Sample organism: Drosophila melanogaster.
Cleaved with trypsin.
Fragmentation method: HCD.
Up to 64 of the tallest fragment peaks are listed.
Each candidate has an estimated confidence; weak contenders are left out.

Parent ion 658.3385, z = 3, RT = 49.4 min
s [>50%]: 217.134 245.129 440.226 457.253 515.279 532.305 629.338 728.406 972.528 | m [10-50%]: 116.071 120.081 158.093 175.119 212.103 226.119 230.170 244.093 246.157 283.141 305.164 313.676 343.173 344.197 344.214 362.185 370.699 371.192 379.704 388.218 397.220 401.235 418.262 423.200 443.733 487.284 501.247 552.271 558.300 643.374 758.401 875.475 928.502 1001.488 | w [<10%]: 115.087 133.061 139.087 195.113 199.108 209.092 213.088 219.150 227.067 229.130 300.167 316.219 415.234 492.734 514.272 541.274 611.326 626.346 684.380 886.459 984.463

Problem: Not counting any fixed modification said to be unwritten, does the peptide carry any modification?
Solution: Affirmative: a TMT 6/10/11-plex tag on K4.

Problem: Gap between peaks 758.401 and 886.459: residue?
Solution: Subtraction gives 128.058, which matches the residue mass of glutamine (Q) (128.059).

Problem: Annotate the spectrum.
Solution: Imm-F = 120.081, y1-NH3+ = 158.093, y1+ = 175.119, int(TP) = 199.108, int(PN) = 212.103, int(DP) = 213.088, int(PF-CO) = 217.134, y4++ = 229.130, tag ion = 230.170, int(DQ) = 244.093, int(PF) = 245.129, y2+ = 246.157, int(PNA) = 283.141, b4-NH3++ = 313.676, y3-NH3+ = 343.173, int(PFV) = 344.197, b5-H2O++ = 370.699, b5-NH3++ = 371.192, b5++ = 379.704, int(PFVA) = 415.234, y4-NH3+ = 440.226, b6++ = 443.733, y4+ = 457.253, b7-NH3++ = 492.734, b7++ = 501.247, y5-NH3+ = 541.274, y5+ = 558.300, y6-H2O+ = 611.326, b4-NH3+ = 626.346, y6+ = 629.338, b4+ = 643.374, y7+ = 728.406, b5+ = 758.401, y8+ = 875.475, b6+ = 886.459, y9+ = 972.528, b7-NH3+ = 984.463, b7+ = 1001.488

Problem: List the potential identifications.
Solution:
1) NGNK(tmt)DQDPFVATPNAR (very strong)

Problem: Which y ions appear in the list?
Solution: y1, y2, y4, y5, y6, y7, y8 and y9.

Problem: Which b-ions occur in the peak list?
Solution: b4, b5, b6 and b7.

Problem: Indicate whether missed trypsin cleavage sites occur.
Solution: Uncut after K4; total 1.

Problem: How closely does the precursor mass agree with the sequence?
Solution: Theory gives m/z 658.3395; the error is then -1.5 ppm.